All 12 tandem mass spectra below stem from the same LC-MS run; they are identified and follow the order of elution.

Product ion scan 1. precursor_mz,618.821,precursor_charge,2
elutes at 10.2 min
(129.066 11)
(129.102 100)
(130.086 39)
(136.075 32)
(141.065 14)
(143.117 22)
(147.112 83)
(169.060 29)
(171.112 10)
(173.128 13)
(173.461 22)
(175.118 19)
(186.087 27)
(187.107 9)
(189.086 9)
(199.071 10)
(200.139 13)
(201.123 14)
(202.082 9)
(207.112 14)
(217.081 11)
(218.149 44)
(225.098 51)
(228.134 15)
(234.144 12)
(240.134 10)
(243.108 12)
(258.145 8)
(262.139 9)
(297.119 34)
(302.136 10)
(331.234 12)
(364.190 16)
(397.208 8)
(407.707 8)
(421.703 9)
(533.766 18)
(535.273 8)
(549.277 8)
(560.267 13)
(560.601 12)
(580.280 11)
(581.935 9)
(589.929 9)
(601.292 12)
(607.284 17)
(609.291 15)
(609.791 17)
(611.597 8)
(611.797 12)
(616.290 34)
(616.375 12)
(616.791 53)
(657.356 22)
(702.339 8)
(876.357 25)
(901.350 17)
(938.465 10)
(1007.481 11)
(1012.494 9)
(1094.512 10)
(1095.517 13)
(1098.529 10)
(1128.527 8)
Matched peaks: 129.102 [y1-H2O] | 147.112 [y1] | 130.086 [y1-NH3] | 186.087 [internal-GAG] | 143.117 [a2] | 657.356 [y6] | 533.766 [y11++] | 228.134 [b3] | 200.139 [a3] | 580.280 [b7] | 938.465 [y9] | 171.112 [b2] | 258.145 [y2-NH3]
Candidate peptides:
1. GLGAGSHPEVGQK | 90%
Monoisotopic mass: 1235.6258 Da; Matched intensity: 32%; Precursor neutral mass: 1235.627 Da

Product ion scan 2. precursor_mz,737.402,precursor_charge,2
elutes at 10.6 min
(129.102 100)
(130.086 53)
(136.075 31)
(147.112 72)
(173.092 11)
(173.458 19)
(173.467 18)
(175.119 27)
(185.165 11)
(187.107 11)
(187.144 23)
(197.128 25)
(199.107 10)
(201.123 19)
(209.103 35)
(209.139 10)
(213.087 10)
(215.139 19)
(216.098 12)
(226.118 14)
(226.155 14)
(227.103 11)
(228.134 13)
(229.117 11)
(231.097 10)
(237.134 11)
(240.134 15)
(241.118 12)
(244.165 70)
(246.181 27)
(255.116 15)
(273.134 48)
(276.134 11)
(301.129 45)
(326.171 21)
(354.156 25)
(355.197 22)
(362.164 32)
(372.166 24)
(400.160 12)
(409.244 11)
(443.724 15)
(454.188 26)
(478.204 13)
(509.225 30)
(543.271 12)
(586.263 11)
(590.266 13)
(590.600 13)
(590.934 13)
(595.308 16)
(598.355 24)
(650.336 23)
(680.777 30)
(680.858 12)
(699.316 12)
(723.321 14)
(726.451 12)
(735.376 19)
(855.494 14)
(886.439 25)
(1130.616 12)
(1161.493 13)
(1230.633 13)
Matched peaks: 129.102 [y1-H2O] | 147.112 [y1] | 244.165 [y2] | 130.086 [y1-NH3] | 197.128 [b2-H2O] | 598.355 [y5] | 187.144 [a2] | 355.197 [y3-H2O] | 326.171 [b3-H2O] | 215.139 [b2] | 855.494 [y7] | 226.155 [y2-H2O] | 1230.633 [b10] | 1130.616 [y9] | 726.451 [y6] | 680.858 [y11++]
Candidate peptides:
1. ITEFQEKPKEPK | 99%
Monoisotopic mass: 1472.7875 Da; Matched intensity: 37%; Precursor neutral mass: 1472.789 Da

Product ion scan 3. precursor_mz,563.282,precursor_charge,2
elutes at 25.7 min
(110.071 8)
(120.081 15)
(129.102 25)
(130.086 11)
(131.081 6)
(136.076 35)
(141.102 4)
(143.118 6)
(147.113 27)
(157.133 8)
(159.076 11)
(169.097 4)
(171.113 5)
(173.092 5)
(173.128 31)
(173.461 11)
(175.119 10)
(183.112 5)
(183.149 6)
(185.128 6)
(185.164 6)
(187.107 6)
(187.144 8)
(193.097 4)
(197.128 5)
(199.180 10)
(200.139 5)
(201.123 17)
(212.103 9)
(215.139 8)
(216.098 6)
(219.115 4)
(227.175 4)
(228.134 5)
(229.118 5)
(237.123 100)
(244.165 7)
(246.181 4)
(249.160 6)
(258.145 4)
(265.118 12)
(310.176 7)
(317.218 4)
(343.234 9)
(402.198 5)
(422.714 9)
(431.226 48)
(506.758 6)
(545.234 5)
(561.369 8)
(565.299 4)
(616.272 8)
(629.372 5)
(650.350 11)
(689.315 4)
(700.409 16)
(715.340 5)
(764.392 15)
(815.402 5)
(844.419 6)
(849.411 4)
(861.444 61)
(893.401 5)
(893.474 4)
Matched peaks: 237.123 [a2] | 861.444 [y8] | 431.226 [y8++] | 136.076 [imm(Y)] | 147.113 [y1] | 129.102 [y1-H2O] | 764.392 [y7] | 120.081 [imm(F)] | 265.118 [b2] | 650.350 [y6] | 130.086 [y1-NH3] | 212.103 [internal-PN] | 422.714 [y8-NH3++] | 616.272 [internal-PNGFEA] | 143.118 [internal-AV-CO] | 844.419 [y8-NH3] | 171.113 [internal-AV] | 545.234 [internal-PNGFE] | 246.181 [y2] | 317.218 [y3]
Candidate peptides:
1. TYPNGFEAVK | 99%
Monoisotopic mass: 1124.5502 Da; Matched intensity: 57%; Precursor neutral mass: 1124.549 Da

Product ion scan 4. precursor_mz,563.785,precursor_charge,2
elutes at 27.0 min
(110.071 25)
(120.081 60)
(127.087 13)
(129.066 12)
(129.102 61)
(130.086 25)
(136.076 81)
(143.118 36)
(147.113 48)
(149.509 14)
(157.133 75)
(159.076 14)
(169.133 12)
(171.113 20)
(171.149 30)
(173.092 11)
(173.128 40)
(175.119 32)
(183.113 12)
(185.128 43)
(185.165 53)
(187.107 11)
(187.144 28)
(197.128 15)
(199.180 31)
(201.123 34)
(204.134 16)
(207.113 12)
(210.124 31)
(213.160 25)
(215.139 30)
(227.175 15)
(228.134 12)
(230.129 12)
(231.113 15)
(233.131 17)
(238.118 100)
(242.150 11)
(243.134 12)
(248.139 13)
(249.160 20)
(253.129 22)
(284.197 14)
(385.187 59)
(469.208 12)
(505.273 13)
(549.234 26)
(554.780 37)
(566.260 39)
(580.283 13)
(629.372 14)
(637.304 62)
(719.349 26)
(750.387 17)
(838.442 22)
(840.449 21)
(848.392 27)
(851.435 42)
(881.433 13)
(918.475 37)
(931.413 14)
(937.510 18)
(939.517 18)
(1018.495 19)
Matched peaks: 136.076 [imm(Y)] | 637.304 [y5] | 120.081 [imm(F)] | 851.435 [y7] | 554.780 [prec-H2O++] | 175.119 [y1] | 750.387 [y6] | 580.283 [y4] | 248.139 [a2]
Candidate peptides:
1. QFTIGYQNR | 99%
Monoisotopic mass: 1125.5567 Da; Matched intensity: 20%; Precursor neutral mass: 1125.555 Da

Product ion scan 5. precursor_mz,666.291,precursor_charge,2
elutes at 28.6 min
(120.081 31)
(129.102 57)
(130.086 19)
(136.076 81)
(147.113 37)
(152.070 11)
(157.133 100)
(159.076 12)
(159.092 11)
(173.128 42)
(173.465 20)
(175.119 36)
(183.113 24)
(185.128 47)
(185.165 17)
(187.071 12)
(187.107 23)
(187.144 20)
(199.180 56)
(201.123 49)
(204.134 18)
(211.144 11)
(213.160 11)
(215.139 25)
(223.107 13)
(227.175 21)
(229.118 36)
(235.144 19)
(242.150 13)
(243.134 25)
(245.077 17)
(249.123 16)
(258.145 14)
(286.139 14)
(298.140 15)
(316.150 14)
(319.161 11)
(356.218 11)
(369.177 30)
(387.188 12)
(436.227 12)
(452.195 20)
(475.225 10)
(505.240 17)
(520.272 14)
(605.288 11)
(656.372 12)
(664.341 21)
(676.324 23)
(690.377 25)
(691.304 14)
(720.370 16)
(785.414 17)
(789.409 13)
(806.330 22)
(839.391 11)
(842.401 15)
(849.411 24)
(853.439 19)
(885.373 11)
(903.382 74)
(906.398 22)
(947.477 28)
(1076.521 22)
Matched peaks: 157.133 [a2] | 903.382 [y8] | 129.102 [y1-H2O] | 185.128 [b2] | 147.113 [y1] | 806.330 [y7] | 452.195 [y8++] | 130.086 [y1-NH3] | 505.240 [y4] | 691.304 [y6] | 159.092 [imm(W)] | 885.373 [y8-H2O] | 319.161 [y3]
Candidate peptides:
1. ALEDPDGEWGDK | 99%
Monoisotopic mass: 1330.5677 Da; Matched intensity: 29%; Precursor neutral mass: 1330.567 Da

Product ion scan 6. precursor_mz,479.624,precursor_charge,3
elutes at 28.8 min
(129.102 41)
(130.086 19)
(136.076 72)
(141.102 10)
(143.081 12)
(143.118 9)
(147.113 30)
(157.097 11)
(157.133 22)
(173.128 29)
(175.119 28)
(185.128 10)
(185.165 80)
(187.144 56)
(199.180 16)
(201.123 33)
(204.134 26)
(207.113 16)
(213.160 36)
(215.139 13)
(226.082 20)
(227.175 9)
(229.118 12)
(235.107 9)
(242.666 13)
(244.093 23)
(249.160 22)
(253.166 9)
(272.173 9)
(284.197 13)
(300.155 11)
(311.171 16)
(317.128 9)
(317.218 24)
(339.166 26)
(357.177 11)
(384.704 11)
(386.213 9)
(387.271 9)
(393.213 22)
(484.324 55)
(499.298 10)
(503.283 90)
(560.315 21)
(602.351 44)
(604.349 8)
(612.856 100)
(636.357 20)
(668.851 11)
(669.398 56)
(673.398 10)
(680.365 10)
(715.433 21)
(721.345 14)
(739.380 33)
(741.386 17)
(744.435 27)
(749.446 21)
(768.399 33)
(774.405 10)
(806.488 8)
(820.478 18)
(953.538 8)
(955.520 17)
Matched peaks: 612.856 [y11++] | 185.165 [a2] | 669.398 [y12++] | 484.324 [y4] | 213.160 [b2] | 175.119 [y1] | 955.520 [y9] | 242.666 [y4++] | 387.271 [y3] | 604.349 [y11-NH3++] | 953.538 [b9] | 806.488 [b8-H2O]
Candidate peptides:
1. VLIRPSGTEPLVR | 99%
Monoisotopic mass: 1435.8511 Da; Matched intensity: 28%; Precursor neutral mass: 1435.850 Da
Likely interfering peptide: VGSSGDIALHLNPR, 3+, precursor 479.26. Ions: 157.097 [b2] | 272.173 [y2] | 386.213 [y3] | 499.298 [y4] | 636.357 [y5] | 749.446 [y6] | 820.478 [y7]

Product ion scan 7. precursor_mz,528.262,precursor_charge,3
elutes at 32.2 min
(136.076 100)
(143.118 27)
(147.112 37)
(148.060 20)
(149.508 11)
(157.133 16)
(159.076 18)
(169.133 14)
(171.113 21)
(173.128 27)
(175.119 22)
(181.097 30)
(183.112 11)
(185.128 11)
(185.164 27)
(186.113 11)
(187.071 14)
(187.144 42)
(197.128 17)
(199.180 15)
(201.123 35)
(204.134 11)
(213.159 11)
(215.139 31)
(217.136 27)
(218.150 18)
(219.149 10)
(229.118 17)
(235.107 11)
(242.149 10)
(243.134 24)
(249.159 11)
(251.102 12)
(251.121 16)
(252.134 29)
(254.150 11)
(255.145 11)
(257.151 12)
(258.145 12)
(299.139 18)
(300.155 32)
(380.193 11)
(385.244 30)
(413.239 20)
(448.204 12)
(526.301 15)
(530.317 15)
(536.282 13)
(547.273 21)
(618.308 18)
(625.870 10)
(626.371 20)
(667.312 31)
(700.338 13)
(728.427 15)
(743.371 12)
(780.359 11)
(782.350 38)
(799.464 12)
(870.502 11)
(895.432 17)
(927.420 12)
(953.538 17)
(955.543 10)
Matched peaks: 147.112 [y1] | 201.123 [y2-NH3] | 547.273 [y5] | 218.150 [y2] | 618.308 [y6] | 448.204 [y4]
Candidate peptides:
1. EHAITDLNAAVDDAK | 90%
Monoisotopic mass: 1581.7635 Da; Matched intensity: 11%; Precursor neutral mass: 1581.764 Da

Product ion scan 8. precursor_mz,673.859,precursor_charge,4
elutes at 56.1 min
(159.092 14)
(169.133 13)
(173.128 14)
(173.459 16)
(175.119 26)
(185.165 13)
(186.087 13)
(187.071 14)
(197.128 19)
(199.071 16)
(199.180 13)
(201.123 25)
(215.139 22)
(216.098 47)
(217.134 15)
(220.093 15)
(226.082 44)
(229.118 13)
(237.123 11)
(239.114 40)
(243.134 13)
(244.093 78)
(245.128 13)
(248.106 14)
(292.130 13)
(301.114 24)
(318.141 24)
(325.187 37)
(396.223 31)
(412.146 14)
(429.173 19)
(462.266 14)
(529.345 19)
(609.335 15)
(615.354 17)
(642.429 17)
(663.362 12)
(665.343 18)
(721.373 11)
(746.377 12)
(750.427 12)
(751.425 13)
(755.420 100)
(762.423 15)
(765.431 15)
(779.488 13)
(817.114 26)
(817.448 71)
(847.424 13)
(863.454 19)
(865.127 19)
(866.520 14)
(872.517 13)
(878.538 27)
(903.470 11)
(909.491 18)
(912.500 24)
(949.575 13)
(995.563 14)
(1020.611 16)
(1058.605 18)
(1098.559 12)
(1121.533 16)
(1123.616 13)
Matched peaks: 755.420 [y20+++] | 244.093 [b2] | 817.448 [y22+++ iso1] | 216.098 [a2] | 226.082 [b2-H2O] | 175.119 [y1] | 817.114 [y22+++] | 301.114 [b3] | 429.173 [b4] | 529.345 [y4] | 642.429 [y5] | 995.563 [y8] | 412.146 [b4-NH3] | 866.520 [y7] | 779.488 [y6] | 1123.616 [y9] | 663.362 [y11++]
Candidate peptides:
1. NEGQPAYRPIAVATTQESHLLQLR | 90%
Monoisotopic mass: 2691.4093 Da; Matched intensity: 41%; Precursor neutral mass: 2691.407 Da

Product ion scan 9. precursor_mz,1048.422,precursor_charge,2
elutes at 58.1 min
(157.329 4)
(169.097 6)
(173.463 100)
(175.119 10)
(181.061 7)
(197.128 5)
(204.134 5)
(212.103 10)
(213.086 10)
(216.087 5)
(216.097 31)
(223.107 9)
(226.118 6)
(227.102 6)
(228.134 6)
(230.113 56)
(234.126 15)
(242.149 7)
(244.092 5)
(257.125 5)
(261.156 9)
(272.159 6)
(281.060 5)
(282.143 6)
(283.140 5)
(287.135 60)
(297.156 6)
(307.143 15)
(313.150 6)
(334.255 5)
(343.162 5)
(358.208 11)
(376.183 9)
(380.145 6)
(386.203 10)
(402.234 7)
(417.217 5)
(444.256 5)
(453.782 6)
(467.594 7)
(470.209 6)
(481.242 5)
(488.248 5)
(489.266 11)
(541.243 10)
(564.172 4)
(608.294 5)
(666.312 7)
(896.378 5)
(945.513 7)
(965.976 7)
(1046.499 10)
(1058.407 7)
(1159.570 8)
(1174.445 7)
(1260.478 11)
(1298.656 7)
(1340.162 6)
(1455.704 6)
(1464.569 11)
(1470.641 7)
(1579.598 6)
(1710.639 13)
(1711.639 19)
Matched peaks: 287.135 [b3] | 216.097 [b2] | 1711.639 [y14 iso1] | 307.143 [y2] | 1710.639 [y14] | 1464.569 [y12] | 358.208 [a4] | 1260.478 [y10] | 541.243 [y4] | 386.203 [b4] | 1579.598 [y13] | 470.209 [y3]
Candidate peptides:
1. SQAVMDGFSDSDWEAYC[Carbamidomethyl]K | 99%
Monoisotopic mass: 2094.8299 Da; Matched intensity: 30%; Precursor neutral mass: 2094.829 Da

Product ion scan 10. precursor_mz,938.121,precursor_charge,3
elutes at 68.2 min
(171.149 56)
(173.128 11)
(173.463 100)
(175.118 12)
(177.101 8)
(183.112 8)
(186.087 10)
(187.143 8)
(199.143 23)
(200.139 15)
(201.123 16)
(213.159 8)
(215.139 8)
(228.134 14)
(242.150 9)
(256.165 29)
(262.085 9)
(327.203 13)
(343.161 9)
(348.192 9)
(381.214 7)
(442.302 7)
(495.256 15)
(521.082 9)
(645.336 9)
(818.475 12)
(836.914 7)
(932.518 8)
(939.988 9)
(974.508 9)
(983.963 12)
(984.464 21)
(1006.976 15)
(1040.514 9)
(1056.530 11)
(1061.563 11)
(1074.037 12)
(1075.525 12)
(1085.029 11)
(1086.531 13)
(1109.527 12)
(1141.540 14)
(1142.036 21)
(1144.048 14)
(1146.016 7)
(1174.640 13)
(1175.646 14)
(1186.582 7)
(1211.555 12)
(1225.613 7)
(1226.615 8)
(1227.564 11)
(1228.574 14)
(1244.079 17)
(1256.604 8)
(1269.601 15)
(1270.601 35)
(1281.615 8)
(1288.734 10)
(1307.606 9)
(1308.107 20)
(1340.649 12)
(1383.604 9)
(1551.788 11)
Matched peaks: 171.149 [a2] | 256.165 [b3] | 199.143 [b2] | 984.464 [y17++ iso1] | 1142.036 [y20++ iso1] | 1308.107 [y24++ iso1] | 495.256 [y4] | 228.134 [internal-VGA] | 1228.574 [y11 iso1] | 1141.540 [y20++] | 327.203 [b4] | 983.963 [y17++] | 1109.527 [y20-CH4SO++] | 1340.649 [y12] | 1227.564 [y11] | 186.087 [internal-GAG] | 1040.514 [y18++] | 1307.606 [y24++] | 381.214 [y3]
Candidate peptides:
1. VVGAGFDSLSNYYVLGM[Oxidation]KDEGVNFSK | 90%
Monoisotopic mass: 2811.3425 Da; Matched intensity: 36%; Precursor neutral mass: 2811.341 Da

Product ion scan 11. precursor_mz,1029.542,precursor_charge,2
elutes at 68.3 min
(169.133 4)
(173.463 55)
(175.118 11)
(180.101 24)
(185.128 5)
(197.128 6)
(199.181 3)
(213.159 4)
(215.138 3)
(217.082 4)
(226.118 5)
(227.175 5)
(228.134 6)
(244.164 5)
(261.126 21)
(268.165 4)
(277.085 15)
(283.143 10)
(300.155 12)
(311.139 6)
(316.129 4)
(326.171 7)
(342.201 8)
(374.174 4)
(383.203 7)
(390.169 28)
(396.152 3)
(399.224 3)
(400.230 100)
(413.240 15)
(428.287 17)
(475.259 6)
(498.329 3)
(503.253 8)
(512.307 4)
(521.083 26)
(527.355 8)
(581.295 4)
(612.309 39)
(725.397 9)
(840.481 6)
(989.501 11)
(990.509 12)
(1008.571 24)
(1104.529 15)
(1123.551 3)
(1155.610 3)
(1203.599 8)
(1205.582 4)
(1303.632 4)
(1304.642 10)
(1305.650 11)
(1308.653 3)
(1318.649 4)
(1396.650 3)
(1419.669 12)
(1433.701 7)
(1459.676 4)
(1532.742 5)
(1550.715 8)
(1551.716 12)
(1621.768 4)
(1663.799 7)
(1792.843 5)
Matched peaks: 1008.571 [y10] | 428.287 [y4] | 413.240 [b4] | 527.355 [y5] | 342.201 [b3] | 1433.701 [y13] | 840.481 [y8] | 227.175 [b2] | 1155.610 [y11] | 199.181 [a2]
Candidate peptides:
1. LLDAIVDYM[Oxidation]PAPTDVPAIK | 90%
Monoisotopic mass: 2057.0755 Da; Matched intensity: 14%; Precursor neutral mass: 2057.069 Da

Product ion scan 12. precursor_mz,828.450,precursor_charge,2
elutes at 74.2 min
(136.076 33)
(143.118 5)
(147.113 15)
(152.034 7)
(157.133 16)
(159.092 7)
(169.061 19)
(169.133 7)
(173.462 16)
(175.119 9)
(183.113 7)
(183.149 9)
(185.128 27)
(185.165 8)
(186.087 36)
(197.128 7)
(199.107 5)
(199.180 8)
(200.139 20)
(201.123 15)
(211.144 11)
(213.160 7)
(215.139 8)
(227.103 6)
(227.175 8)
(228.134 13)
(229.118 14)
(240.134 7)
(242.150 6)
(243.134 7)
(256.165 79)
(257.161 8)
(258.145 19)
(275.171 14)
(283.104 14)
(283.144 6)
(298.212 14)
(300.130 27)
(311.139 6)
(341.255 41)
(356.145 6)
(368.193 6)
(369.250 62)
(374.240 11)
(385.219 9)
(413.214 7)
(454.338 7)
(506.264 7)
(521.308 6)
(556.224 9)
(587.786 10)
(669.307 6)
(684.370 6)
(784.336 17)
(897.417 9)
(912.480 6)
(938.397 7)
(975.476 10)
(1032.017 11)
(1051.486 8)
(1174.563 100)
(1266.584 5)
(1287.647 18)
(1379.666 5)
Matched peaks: 1174.563 [y10] | 256.165 [b3] | 369.250 [b4] | 341.255 [a4] | 185.128 [b2] | 1287.647 [y11] | 157.133 [a2] | 147.113 [y1] | 298.212 [internal-AII] | 587.786 [y10++] | 556.224 [internal-PEEEA] | 506.264 [y4] | 356.145 [internal-PEE] | 669.307 [internal-PEEEAI]
Candidate peptides:
1. LAAIIPEEEAIDLMK | 90%
Monoisotopic mass: 1654.8852 Da; Matched intensity: 44%; Precursor neutral mass: 1654.885 Da

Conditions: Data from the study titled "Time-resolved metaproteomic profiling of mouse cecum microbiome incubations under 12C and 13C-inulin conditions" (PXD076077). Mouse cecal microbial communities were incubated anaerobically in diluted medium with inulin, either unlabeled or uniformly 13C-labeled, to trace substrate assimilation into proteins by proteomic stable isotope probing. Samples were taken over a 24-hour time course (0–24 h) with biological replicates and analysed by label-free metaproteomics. Cleaved with trypsin. Peptides were fragmented with HCD and the spectra were recorded on Orbitrap Fusion.